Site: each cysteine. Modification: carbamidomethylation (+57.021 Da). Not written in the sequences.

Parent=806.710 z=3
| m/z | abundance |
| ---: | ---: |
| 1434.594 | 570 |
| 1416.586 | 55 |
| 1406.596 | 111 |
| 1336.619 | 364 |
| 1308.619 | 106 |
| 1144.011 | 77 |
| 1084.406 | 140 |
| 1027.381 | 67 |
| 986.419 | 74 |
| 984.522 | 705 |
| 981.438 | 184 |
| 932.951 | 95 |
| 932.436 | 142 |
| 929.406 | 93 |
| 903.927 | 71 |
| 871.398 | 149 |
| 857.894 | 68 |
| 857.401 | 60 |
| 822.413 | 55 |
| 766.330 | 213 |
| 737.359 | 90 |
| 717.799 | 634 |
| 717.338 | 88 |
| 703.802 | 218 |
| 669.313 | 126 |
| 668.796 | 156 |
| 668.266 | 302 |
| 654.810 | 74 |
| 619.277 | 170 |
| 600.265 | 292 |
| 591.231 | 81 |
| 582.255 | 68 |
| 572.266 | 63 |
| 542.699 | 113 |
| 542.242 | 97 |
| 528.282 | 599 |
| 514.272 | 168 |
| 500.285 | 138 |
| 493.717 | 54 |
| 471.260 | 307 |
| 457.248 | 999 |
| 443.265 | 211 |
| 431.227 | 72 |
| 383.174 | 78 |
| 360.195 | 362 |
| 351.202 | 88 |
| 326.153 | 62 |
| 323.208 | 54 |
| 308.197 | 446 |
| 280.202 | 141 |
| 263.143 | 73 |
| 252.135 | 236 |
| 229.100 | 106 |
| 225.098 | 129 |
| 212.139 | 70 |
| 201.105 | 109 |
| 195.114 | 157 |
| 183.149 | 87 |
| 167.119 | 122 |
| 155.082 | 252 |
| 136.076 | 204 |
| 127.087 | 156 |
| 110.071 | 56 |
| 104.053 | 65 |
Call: SHHTHPS(ph)YGPPGVPPLYGPPML
How sure: 0.95
Mods: phosphorylation on S7
Chemical formula: C109H157N28O31PS
Monoisotopic mass: 2417.1028 Da
Precursor neutral mass: 2417.108 Da
Residues whose order the peaks leave open: S1-H2, H3-H5, P6-Y8, P11-G12, P15-L16
Explained peaks: {"263.143": "y2 +ML", "360.195": "y3 +P", "457.248": "y4 +P", "514.272": "y5 +G", "984.522": "y9", "225.098": "b2 +SH", "600.265": "b5 +HTH", "1027.381": "b8 +PS(ph)Y", "1084.406": "b9 +G", "542.699": "b9^2+", "591.231": "b10^2+ +P", "668.266": "b12^2+ +PG", "1434.594": "b13 +V", "717.799": "b13^2+", "766.330": "b14^2+ +P", "871.398": "b16^2+ +PL", "981.438": "b18^2+ +YG", "1144.011": "b21^2+ +PPM", "582.255": "b5-18", "929.406": "b8-98", "986.419": "b9-98", "493.717": "b9-98^2+", "542.242": "b10-98^2+", "619.277": "b12-98^2+", "1336.619": "b13-98", "1416.586": "b13-18", "717.338": "b14-98^2+", "822.413": "b16-98^2+", "572.266": "a5", "1406.596": "a13", "127.087": "internal GP-28", "155.082": "internal GP", "167.119": "internal PP-28", "195.114": "internal PP", "201.105": "internal PM-28", "229.100": "internal PM", "252.135": "internal GPP", "308.197": "internal PPL", "326.153": "internal PPM", "351.202": "internal PPGV", "383.174": "internal GPPM", "431.227": "internal PLYG", "471.260": "internal PPLY", "528.282": "internal PPLYG", "104.053": "M immonium", "110.071": "H immonium", "136.076": "Y immonium"}

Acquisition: Organism(s): Homo sapiens. The protease here was trypsin. The instrument in this experiment was LTQ Orbitrap Elite; ions were fragmented by HCD.